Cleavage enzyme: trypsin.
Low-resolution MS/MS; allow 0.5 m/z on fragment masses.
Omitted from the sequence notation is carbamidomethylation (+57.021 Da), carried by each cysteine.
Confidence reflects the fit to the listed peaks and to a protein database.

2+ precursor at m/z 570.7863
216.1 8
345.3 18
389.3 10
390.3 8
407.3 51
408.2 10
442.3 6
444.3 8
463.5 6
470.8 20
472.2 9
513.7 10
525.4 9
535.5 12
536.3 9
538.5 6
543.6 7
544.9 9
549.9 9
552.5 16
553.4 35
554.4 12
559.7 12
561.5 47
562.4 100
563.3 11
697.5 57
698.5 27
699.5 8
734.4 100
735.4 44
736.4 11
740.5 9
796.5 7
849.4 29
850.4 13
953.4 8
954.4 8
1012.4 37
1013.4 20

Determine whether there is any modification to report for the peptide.
Modifications to report: none.

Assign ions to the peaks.
734.4 -> y6 | 407.3 -> b3 | 561.5 -> p-H2O²⁺ | 735.4 -> y6 isotope | 1012.4 -> y8 | 849.4 -> y7 | 1013.4 -> y8 isotope | 850.4 -> y7 isotope | 408.2 -> b3 isotope | 389.3 -> y3 or b3-H2O | 536.3 -> y4

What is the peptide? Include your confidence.
KYDPTFNQK
Match probability: 99%
Close rivals: n/a

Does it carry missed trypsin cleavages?
The number of missed sites is 1: after K1.